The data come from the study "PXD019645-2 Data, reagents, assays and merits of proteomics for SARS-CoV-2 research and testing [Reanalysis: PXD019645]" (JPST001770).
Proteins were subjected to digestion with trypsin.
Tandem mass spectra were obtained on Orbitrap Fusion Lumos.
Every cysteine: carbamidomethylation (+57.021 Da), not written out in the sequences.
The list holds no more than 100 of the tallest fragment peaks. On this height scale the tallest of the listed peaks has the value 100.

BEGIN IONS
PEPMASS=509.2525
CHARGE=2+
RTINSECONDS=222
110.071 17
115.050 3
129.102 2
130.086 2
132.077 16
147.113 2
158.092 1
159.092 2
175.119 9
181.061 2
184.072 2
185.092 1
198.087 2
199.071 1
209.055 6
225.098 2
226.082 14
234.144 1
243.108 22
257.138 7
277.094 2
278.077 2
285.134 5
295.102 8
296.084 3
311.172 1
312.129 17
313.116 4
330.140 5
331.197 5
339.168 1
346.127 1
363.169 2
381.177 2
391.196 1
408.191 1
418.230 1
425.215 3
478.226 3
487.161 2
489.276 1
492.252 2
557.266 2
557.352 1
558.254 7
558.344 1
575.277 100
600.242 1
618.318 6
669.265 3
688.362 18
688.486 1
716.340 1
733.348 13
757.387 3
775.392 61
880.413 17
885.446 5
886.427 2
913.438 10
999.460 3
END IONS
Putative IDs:
  NQSLPSSER (prob. 0.99)
Precursor error: +1.7 ppm | Intensity explained: 63% | Bond coverage: 6 of 8 | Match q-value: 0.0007
Peak labels: 175.119 [y1 +R] | 391.196 [y3 +SE] | 478.226 [y4 +S] | 575.277 [y5 +P] | 688.362 [y6 +L] | 775.392 [y7 +S] | 243.108 [b2 +NQ] | 330.140 [b3 +S] | 158.092 [y1-NH3] | 557.266 [y5-H2O] | 558.254 [y5-NH3] | 757.387 [y7-H2O] | 885.446 [y8-H2O] | 886.427 [y8-NH3] | 225.098 [b2-H2O] | 226.082 [b2-NH3] | 312.129 [b3-H2O] | 313.116 [b3-NH3] | 425.215 [b4-H2O] | 185.092 [int PS]